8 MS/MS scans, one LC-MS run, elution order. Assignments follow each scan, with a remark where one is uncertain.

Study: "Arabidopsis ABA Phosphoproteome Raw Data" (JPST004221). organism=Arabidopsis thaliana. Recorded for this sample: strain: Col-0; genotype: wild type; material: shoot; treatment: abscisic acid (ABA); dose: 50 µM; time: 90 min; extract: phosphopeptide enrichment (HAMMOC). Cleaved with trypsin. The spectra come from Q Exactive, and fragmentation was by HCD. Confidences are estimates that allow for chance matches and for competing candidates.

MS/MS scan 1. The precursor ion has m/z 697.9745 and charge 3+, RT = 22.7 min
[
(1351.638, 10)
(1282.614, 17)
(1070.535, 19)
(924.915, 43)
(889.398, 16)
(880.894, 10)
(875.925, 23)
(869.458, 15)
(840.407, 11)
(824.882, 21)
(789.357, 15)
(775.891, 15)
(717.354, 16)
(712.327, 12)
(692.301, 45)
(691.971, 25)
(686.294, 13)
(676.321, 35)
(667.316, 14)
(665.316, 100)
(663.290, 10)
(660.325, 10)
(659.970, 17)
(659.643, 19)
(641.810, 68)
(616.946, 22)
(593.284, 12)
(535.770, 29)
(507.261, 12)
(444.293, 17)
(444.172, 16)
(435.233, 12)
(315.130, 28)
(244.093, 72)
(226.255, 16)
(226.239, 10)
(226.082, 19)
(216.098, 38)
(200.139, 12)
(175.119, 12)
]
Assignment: NEAEAKS[Phospho]PN[Deamidated]GGSGGSSHGVIR [strong, 90%]
Mods: phosphorylation on S7 and deamidation on N9
Fragment annotation: 175.119: y1+, 444.293: y4+, 869.458: y9+, 435.233: y9++, 507.261: y11++, 1070.535: y12+, 535.770: y12++, 593.284: y13++, 1282.614: y14+, 641.810: y14++, 789.357: y16++, 824.882: y17++, 889.398: y18++, 924.915: y19++, 616.946: y19+++, 244.093: b2+, 315.130: b3+, 444.172: b4+, 1351.638: y15-H3PO4+, 676.321: y15-H3PO4++, 775.891: y17-H3PO4++, 840.407: y18-H3PO4++, 875.925: y19-H3PO4++, 226.082: b2-H2O+, 712.327: b7-H3PO4+, 216.098: a2+, 665.316: parent-H3PO4+++, 691.971: parent-H2O+++, 692.301: parent-NH3+++, 200.139: internal AK

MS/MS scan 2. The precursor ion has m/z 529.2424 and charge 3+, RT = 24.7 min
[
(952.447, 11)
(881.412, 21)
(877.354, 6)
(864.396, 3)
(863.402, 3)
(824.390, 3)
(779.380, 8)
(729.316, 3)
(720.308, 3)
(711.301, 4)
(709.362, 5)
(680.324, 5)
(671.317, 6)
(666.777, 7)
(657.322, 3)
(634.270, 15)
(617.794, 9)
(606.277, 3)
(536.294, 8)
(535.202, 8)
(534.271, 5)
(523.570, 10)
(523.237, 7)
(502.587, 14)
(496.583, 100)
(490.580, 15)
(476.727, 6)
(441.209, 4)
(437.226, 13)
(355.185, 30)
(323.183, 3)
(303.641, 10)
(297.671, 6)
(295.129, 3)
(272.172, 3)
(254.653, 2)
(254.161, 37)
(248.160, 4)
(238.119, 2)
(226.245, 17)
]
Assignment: unknown

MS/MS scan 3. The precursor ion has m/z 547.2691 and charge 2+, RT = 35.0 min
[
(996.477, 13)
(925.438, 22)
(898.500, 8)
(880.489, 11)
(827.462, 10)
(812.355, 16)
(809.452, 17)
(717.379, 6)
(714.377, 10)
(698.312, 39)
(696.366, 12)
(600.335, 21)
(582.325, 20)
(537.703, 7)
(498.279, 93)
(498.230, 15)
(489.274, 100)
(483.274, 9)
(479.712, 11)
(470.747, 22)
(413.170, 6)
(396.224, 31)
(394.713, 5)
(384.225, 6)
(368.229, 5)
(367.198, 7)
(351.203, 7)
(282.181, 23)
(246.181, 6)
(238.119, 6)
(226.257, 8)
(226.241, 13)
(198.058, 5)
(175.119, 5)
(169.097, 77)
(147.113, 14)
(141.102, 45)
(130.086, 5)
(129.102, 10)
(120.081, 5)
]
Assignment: PALNPTSS[Phospho]VK [weak, 45%] or PALNPTS[Phospho]SVK [weak, 40%] or PALNPT[Phospho]SSVK [very weak, 15%]
Fragment annotation (top candidate): 147.113: y1+, 246.181: y2+, 698.312: y6+, 812.355: y7+, 925.438: y8+, 996.477: y9+, 169.097: b2+, 282.181: b3+, 396.224: b4+, 129.102: y1-H2O+, 130.086: y1-NH3+, 600.335: y6-H3PO4+, 714.377: y7-H3PO4+, 827.462: y8-H3PO4+, 898.500: y9-H3PO4+, 141.102: a2+, 368.229: a4+, 498.279: parent-H3PO4++

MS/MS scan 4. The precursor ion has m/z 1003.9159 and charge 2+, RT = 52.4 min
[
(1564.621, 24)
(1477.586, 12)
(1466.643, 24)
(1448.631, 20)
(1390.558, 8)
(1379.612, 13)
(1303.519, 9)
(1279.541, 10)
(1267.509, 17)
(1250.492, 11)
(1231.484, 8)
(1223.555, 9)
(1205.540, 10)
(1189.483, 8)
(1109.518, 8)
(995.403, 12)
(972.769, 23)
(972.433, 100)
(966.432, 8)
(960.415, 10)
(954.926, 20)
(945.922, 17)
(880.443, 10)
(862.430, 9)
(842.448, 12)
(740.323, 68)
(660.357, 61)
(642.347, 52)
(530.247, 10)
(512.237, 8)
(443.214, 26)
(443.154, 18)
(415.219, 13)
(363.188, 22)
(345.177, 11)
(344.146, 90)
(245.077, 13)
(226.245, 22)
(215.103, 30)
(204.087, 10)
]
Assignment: VDEVSSSNGGN[Deamidated]GYPS[Phospho]ISEK [strong, 85%] or something unlisted [very weak, 15%]
Mods: deamidation on N11 and phosphorylation on S15
Fragment annotation: 363.188: y3+, 740.323: y6+, 960.415: y8+, 1189.483: y11+, 1303.519: y12+, 1390.558: y13+, 1477.586: y14+, 1564.621: y15+, 215.103: b2+, 344.146: b3+, 443.214: b4+, 530.247: b5+, 1267.509: b13+, 345.177: y3-H2O+, 642.347: y6-H3PO4+, 862.430: y8-H3PO4+, 1205.540: y12-H3PO4+, 1379.612: y14-H3PO4+, 1466.643: y15-H3PO4+, 512.237: b5-H2O+, 1250.492: b13-NH3+, 415.219: a4+, 954.926: parent-H3PO4++, 995.403: parent-NH3++, 245.077: internal DE

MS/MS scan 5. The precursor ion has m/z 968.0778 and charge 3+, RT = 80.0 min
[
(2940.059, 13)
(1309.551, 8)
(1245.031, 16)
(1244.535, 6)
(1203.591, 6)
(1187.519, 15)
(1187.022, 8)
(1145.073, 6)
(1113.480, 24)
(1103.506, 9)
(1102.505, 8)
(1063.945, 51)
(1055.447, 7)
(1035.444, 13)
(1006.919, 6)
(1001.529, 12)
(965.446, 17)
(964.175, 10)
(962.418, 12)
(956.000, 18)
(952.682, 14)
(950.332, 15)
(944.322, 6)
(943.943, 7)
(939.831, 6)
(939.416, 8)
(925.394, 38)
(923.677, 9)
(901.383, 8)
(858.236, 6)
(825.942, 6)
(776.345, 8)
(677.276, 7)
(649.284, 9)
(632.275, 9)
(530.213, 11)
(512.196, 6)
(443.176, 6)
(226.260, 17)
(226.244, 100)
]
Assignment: SPTEDFVGGYPSDEEW[Trp->Kynurenin]HGYINNNDR [very weak, 35%] or something unlisted [moderate, 65%]
Fragment annotation: 632.275: y5+, 965.446: y8+, 1102.505: y9+, 925.394: y15++, 1006.919: y16++, 1035.444: y17++, 1063.945: y18++, 1113.480: y19++, 1187.022: y20++, 1244.535: y21++, 530.213: b5+, 677.276: b6+, 776.345: b7+, 1055.447: y18-NH3++, 512.196: b5-H2O+, 649.284: a6+, 962.418: parent-NH3+++, 443.176: internal PTED, 1103.506: y9+ M+1, 1187.519: y20++ M+1, 1245.031: y21++ M+1

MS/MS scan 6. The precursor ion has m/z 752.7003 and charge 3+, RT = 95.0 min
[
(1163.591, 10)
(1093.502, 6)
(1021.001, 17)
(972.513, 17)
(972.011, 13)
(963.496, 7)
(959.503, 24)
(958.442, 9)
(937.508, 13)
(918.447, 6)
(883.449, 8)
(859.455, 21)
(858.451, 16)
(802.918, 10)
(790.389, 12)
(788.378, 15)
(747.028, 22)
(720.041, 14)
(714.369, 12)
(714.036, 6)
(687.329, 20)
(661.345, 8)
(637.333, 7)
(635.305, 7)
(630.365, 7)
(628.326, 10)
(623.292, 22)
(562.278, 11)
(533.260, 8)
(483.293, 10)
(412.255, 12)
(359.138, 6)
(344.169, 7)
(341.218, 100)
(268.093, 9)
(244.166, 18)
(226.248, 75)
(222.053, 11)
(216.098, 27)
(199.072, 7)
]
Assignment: SQS[Phospho]GVLRN[Deamidated]GLGFTNNFAAPPK [strong, 90%]
Mods: phosphorylation on S3 and deamidation on N8
Fragment annotation: 244.166: y2+, 341.218: y3+, 412.255: y4+, 483.293: y5+, 630.365: y6+, 858.451: y8+, 959.503: y9+, 1163.591: y11+, 802.918: y15++, 859.455: y16++, 937.508: y18++, 1021.001: y19++, 216.098: b2+, 1093.502: b10+, 958.442: b18++, 972.011: y19-H3PO4++, 199.072: b2-NH3+, 720.041: parent-H3PO4+++, 747.028: parent-NH3+++, 972.513: y19-H3PO4++ M+1

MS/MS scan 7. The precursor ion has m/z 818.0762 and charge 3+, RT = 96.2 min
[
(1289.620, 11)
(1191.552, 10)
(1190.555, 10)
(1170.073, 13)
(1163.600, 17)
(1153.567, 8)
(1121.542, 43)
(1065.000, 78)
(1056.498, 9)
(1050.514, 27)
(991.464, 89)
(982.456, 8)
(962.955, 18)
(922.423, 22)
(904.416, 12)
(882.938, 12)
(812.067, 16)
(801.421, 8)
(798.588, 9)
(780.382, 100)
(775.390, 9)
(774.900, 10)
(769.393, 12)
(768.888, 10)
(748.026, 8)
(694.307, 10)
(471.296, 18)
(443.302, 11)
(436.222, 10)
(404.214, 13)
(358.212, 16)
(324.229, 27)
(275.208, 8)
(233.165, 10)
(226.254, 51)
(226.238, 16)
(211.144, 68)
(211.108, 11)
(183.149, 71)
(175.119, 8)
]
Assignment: no peptide assigned

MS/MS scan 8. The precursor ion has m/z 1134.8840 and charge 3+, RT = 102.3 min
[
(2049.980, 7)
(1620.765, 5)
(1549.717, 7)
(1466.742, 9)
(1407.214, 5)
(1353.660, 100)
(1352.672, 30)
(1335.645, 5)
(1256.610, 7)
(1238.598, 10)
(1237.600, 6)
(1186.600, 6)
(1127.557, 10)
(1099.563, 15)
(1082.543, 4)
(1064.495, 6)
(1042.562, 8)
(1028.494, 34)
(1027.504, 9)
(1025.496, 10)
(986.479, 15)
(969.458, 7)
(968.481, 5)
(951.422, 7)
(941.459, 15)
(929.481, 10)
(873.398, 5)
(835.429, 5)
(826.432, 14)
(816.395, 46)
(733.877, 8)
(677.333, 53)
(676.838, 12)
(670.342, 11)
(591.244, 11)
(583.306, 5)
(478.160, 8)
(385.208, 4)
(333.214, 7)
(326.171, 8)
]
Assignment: AIAEETNSGLLSS[Phospho]PVATSQLPEVSN[Deamidated]GVSSYSVK [strong, 90%]
Mods: phosphorylation on S13 and deamidation on N25
Fragment annotation: 333.214: y3+, 583.306: y5+, 670.342: y6+, 826.432: y8+, 941.459: y9+, 1028.494: y10+, 1127.557: y11+, 1256.610: y12+, 1353.660: y13+, 677.333: y13++, 1466.742: y14+, 733.877: y14++, 385.208: b4+, 873.398: b9+, 986.479: b10+, 1099.563: b11+, 1186.600: b12+, 1549.717: b15+, 1620.765: b16+, 2049.980: b20+, 1238.598: y12-H2O+, 1335.645: y13-H2O+, 968.481: b10-H2O+, 969.458: b10-NH3+, 1082.543: b11-NH3+, 1352.672: b14-H3PO4+, 326.171: internal PEV